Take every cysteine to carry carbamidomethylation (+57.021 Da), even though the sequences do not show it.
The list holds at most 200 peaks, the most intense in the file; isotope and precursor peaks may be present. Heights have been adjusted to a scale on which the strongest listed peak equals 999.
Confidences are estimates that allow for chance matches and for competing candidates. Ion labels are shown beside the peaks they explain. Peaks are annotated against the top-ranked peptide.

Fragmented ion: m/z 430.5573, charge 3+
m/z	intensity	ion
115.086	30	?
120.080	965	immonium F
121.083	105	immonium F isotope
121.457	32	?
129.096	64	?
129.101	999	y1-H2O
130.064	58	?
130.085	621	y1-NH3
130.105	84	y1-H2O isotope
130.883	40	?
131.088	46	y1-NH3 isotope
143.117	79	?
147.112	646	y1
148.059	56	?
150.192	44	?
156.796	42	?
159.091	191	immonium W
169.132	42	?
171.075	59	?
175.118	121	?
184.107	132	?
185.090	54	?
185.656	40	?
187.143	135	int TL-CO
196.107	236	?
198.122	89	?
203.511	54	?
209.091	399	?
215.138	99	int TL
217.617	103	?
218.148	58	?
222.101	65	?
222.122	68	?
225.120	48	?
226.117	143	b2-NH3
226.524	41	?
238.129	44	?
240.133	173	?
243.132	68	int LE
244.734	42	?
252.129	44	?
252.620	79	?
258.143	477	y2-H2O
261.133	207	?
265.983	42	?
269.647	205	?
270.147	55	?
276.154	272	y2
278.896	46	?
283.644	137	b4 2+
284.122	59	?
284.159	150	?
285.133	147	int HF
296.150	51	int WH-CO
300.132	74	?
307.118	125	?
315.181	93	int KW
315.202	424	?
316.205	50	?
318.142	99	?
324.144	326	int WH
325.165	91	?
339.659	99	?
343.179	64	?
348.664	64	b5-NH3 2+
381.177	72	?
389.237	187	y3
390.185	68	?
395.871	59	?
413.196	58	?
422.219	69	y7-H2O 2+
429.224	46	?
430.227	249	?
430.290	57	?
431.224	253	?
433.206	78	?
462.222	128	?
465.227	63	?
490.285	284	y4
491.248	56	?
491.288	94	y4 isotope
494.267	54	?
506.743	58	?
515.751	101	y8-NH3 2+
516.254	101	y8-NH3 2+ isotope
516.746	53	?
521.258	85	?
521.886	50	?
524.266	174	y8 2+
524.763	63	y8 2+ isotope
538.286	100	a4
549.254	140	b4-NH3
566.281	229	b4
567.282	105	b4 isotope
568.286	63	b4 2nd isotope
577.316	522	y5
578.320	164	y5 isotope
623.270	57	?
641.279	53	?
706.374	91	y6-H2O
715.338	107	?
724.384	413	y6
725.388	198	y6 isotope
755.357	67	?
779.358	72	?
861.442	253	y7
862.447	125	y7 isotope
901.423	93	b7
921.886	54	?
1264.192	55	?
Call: NKWHFSTLEK - 0.99
Theoretical neutral mass: 1288.6564 Da | Share of listed intensity explained: 60% | Bond coverage: 8 of 9 | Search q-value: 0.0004 | Source protein: DNA topoisomerase (ATP-hydrolyzing) (Fjoh_2475, A5FH14) | Protein's organism: Flavobacterium johnsoniae | Observed mass: 1288.650 Da

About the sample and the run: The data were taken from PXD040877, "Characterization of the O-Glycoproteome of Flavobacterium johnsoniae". The sample originates from Flavobacterium johnsoniae UW101. Experimental condition: strain: UW101; material: soluble fraction; extract: SDS-PAGE gel bands, trypsin digest. Proteins were proteolysed with trypsin. Run on Orbitrap Fusion Lumos.